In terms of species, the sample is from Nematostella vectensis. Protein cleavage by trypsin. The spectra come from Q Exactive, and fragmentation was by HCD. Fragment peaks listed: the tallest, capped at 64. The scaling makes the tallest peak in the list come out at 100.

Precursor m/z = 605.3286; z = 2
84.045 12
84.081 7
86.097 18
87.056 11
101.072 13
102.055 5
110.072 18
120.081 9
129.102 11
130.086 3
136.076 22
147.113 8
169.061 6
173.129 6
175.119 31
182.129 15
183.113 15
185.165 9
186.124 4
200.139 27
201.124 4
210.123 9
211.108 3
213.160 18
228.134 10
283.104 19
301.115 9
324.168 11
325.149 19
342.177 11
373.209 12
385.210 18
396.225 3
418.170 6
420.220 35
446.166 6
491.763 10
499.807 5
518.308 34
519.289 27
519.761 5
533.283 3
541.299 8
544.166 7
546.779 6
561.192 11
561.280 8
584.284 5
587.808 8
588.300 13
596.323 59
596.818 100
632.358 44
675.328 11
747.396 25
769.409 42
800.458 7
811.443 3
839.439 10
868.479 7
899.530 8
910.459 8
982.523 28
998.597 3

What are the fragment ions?
175.119: y1 | 518.308: y4 | 769.409: y6 | 385.210: y6²⁺ | 868.479: y7 | 982.523: y8 | 491.763: y8²⁺ | 541.299: y9²⁺ | 228.134: b2 | 342.177: b3 | 210.123: b2-H2O | 211.108: b2-NH3 | 324.168: b3-H2O | 325.149: b3-NH3 | 561.280: b5-NH3 | 101.072: a1 | 200.139: a2 | 596.323: p-H2O²⁺ | 596.818: p-NH3²⁺ | 84.045: imm(Q-NH3) | 87.056: imm(N) | 110.072: imm(H) | 120.081: imm(F)

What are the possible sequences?
QVNVHNPFVR
Posterior probability: 0.99

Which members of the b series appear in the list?
b2 and b3.

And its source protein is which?
Vitellogenin (NEMVEDRAFT_v1g205229, A7S177), residues 969 to 978.